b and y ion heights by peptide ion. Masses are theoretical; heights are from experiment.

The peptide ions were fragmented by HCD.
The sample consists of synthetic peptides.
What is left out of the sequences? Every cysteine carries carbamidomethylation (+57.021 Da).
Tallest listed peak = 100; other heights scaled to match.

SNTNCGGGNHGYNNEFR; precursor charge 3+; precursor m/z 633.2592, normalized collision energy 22
202.082	41	b2
303.130	12	b3
322.187	6	y2
417.173	7	b4
500.189	1	b10++
518.733	3	y8++
565.273	1	y4
575.755	2	y9++
577.203	6	b5
604.266	14	y10++
610.231	2	b12++
632.776	39	y11++
661.287	59	y12++
679.316	4	y5
741.302	56	y13++
788.795	2	b15++
798.324	63	y14++
848.848	100	y15++
899.401	4	y7
905.869	2	y16++

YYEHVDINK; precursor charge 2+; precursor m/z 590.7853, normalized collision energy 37
147.113	73	y1
245.137	3	y4++
261.156	100	y2
327.134	40	b2
363.201	50	y6++
374.240	44	y3
404.169	8	b6++
427.722	7	y7++
456.177	7	b3
489.267	65	y4
509.254	15	y8++
588.335	45	y5
593.235	44	b4
692.304	21	b5
725.394	37	y6
807.331	57	b6
854.437	22	y7
920.415	6	b7
1017.500	9	y8
1034.458	2	b8

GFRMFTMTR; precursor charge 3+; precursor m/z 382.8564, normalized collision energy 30
175.119	47	y1
181.103	12	b3++
204.107	3	y3++
205.097	15	b2
276.167	65	y2
361.198	67	b3
407.207	100	y3
471.736	22	y7++
492.239	25	b4
508.255	72	y4
545.270	3	y8++
639.307	19	b5
655.323	10	y5
740.355	5	b6